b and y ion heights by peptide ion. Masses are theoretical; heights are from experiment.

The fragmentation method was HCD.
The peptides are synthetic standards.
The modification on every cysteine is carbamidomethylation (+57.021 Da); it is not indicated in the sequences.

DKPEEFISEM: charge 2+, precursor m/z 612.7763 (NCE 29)
add_peak(150.0583, 1.00) y1
add_peak(244.1292, 0.17) b2
add_peak(279.1009, 0.15) y2
add_peak(366.1329, 0.30) y3
add_peak(373.6714, 0.03) b6++
add_peak(430.2134, 0.03) b7++
add_peak(470.2245, 0.05) b4
add_peak(473.7295, 0.05) b8++
add_peak(479.2170, 0.04) y4
add_peak(538.2507, 0.01) b9++
add_peak(599.2672, 0.15) b5
add_peak(626.2854, 0.03) y5
add_peak(746.3356, 0.35) b6
add_peak(859.4196, 0.47) b7
add_peak(946.4517, 0.22) b8
add_peak(981.4234, 0.10) y8
add_peak(1075.4943, 0.26) b9

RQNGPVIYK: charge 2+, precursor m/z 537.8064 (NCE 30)
add_peak(147.1128, 0.39) y1
add_peak(228.6193, 0.02) b4++
add_peak(277.1457, 0.09) b5++
add_peak(285.1670, 0.02) b2
add_peak(310.1761, 0.66) y2
add_peak(326.6799, 0.07) b6++
add_peak(399.2099, 0.02) b3
add_peak(423.2602, 0.13) y3
add_peak(456.2314, 0.11) b4
add_peak(652.3525, 0.72) b6
add_peak(765.4366, 1.00) b7
add_peak(928.4999, 0.31) b8

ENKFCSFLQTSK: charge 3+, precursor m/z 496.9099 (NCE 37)
add_peak(147.1128, 0.42) y1
add_peak(234.1448, 0.59) y2
add_peak(288.6712, 0.04) y5++
add_peak(335.1925, 1.00) y3
add_peak(362.2054, 0.01) y6++
add_peak(463.2511, 0.55) y4
add_peak(576.3351, 0.99) y5
add_peak(623.3184, 0.02) y10++
add_peak(628.2924, 0.02) b10++
add_peak(723.4036, 0.26) y6
add_peak(766.3188, 0.03) b6
add_peak(810.4356, 0.17) y7
add_peak(970.4662, 0.06) y8
add_peak(1117.5347, 0.05) y9

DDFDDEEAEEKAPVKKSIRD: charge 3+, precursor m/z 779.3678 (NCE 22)
add_peak(231.0612, 0.82) b2
add_peak(373.7296, 0.10) y6++
add_peak(378.1296, 0.41) b3
add_peak(471.7902, 0.41) y8++
add_peak(490.2620, 0.10) y4
add_peak(493.1565, 0.38) b4
add_peak(507.3087, 0.18) y9++
add_peak(571.3562, 0.23) y10++
add_peak(608.1835, 0.23) b5
add_peak(618.3569, 0.28) y5
add_peak(635.8775, 0.18) y11++
add_peak(700.3988, 0.36) y12++
add_peak(735.9174, 0.67) y13++
add_peak(737.2261, 0.13) b6
add_peak(746.4519, 0.10) y6
add_peak(800.4387, 0.72) y14++
add_peak(864.9600, 0.85) y15++
add_peak(866.2687, 0.18) b7
add_peak(922.4734, 0.97) y16++
add_peak(942.5731, 0.31) y8
add_peak(979.9869, 1.00) y17++
add_peak(1053.5211, 0.36) y18++